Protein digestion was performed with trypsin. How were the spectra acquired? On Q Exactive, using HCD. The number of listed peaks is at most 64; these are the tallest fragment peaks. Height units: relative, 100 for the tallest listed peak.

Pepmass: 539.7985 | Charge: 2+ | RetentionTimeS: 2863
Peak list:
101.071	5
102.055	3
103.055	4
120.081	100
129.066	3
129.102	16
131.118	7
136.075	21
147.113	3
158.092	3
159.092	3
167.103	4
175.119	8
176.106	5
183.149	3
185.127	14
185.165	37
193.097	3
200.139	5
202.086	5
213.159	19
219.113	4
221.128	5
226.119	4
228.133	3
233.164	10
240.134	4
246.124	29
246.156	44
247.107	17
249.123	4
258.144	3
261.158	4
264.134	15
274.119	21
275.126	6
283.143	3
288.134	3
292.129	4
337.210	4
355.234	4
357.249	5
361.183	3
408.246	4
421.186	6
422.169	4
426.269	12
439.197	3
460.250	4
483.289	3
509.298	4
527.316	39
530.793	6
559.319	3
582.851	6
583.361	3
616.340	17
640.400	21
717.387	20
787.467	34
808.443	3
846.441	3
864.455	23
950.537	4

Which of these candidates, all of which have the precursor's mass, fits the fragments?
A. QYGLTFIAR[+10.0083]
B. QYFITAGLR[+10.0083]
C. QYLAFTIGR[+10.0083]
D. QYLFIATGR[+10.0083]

Result: B, QYFITAGLR[+10.0083]. Matched b and y ions by option: 4 for A, 9 for B, 5 for C and 5 for D.

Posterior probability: 99%
What each peak is: 120.08: imm F | 527.32: y5+ | 787.47: y7+ | 136.08: imm Y | 274.12: b2-H2O+ | 640.40: y6+ | 264.13: a2+ | 185.13: y1+ | 426.27: y4+ | 233.16: internal-FI-CO | 530.79: precursor-H2O++ | 421.19: b3-H2O+ | 101.07: a1+ | 355.23: y3+ | 950.54: y8+ | 422.17: b3-NH3+ | 292.13: b2+ | 261.16: internal-FI | 439.20: b3+ | 129.07: internal-AG